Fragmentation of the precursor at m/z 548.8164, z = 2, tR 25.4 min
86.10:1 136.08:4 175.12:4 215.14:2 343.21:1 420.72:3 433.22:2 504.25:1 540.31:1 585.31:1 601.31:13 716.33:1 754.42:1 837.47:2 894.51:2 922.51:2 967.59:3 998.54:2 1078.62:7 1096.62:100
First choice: EILRNQPAR (prob. 90%)
Molecular formula: C46H81N17O14 | Precursor error: +3.1 ppm | Matched intensity: 79% | Backbone bonds with an ion: 4 of 8 | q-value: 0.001 | Protein: CLIP-associating protein 1 (CLASP1, Q7Z460) | Residues: 1372-1380 | Organism: Homo sapiens | Neutral mass: 1095.618 Da | Stretches of unproven order: I2-R4, N5-Q6, P7-A8
Annotation:
ion	m/z
parent	1096.62
y1	175.12
y8	967.59
y7-NH3	837.47
b8	922.51
a2	215.14
a8	894.51
y5	585.31
imm. L/I	86.10
y3	343.21
b6	754.42

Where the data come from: Organism(s): Homo sapiens. Sample conditions: extract: MHC class I immunoprecipitated peptides. The peptides went into the measurement without being digested by a protease. Acquired on orbitrap.